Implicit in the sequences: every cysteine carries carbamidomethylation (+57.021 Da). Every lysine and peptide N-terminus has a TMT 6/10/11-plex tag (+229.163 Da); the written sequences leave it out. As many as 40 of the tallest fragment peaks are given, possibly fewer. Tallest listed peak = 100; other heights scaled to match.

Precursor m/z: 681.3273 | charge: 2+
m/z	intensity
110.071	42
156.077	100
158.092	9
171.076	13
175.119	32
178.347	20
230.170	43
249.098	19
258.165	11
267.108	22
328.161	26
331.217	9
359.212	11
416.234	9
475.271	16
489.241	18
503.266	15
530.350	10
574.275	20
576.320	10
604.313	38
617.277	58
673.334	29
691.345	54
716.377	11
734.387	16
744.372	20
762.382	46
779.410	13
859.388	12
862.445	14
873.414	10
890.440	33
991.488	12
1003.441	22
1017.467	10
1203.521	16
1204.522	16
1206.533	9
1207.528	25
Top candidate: STGESAQTSQH
Chance of being right: 98%
Elemental formula: C51[13C]4H89N16[15N]O23 | Error: -1.6 ppm | Residues the ladder does not order: S1-G3, S9-Q10
Peak assignments:
mz,ion
110.07,H immonium
156.08,y1
230.17,tag ion
267.11,y2-NH3
475.27,b3
576.32,a4
604.31,b4
673.33,b5-H2O
691.35,b5
734.39,a6
744.37,b6-H2O
762.38,b6
862.45,a7
873.41,b7-NH3
890.44,b7
991.49,b8

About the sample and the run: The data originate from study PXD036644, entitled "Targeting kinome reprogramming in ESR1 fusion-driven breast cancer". Species in the dataset: Homo sapiens and Mus musculus. Conditions of this sample: material: patient-derived xenograft tumor; clinical group: ER-positive breast cancer; fraction: 04. Peptides were produced with trypsin as the protease. Fragmentation was carried out by HCD, with LTQ Orbitrap as the instrument.